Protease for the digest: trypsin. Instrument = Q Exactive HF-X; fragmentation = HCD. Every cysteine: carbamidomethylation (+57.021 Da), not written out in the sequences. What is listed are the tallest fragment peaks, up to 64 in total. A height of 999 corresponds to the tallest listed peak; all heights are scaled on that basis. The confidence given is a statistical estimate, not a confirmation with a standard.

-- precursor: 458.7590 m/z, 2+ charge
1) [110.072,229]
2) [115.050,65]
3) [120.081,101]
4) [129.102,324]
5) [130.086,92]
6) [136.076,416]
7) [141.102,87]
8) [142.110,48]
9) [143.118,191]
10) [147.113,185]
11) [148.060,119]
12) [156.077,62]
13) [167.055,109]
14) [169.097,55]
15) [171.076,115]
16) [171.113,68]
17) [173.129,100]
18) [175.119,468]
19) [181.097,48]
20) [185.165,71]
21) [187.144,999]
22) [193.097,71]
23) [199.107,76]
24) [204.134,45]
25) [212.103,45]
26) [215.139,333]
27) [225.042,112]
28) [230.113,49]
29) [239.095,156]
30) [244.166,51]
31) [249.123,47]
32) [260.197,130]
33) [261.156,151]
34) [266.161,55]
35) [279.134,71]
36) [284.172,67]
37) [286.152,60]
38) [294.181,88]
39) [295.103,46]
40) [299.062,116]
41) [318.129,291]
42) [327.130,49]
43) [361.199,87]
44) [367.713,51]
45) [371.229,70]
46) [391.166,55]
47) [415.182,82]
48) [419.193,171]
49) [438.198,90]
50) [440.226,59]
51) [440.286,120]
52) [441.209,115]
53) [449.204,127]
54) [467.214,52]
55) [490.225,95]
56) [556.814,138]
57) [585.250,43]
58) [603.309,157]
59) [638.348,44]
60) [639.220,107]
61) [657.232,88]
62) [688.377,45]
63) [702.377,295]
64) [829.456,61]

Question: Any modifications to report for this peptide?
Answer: No, there is none to report.

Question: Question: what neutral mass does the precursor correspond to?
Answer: (m/z − 1.00728) × 2 = 915.503 Da.

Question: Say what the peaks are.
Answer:
- y1-H2O, 129.102
- y1-NH3, 130.086
- y1, 147.113
- a2, 187.144
- b2, 215.139
- y2, 261.156
- int LVLN, 440.286
- y4, 490.225
- y5, 603.309
- b6-H2O, 638.348
- y6, 702.377

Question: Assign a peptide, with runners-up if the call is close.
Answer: TLVLNDNK, 0.98